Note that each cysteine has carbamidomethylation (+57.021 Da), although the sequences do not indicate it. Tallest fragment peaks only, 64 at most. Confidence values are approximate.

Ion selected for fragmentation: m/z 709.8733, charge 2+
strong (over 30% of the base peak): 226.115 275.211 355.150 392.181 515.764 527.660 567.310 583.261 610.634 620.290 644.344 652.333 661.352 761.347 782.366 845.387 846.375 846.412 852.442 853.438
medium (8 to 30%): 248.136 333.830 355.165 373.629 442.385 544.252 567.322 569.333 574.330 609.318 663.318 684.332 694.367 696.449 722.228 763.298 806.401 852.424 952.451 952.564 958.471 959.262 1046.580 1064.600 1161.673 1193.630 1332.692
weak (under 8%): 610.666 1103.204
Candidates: {"PQEIVDYIADKK": "near certain"}
PTMs: none
Chemical formula: C64H103N15O21
Monoisotopic mass: 1417.7453 Da
Share of listed intensity explained: 24%
Cleavages seen: 6 of 11
Cleavage: one end was not made by the enzyme
Explained peaks:
b_5: 567.310
y_2: 275.211
y_11²⁺: 661.352
y_7: 852.442
int DYI: 392.181
b_2: 226.115
y_10: 1193.630
y_9-H2O: 1046.580
b_3: 355.165
b_8: 958.471
y_9: 1064.600

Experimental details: Recorded for this sample: organism: Macaca fascicularis; material: sperm. The proteins underwent trypsin digestion. Instrument used: timsTOF Pro.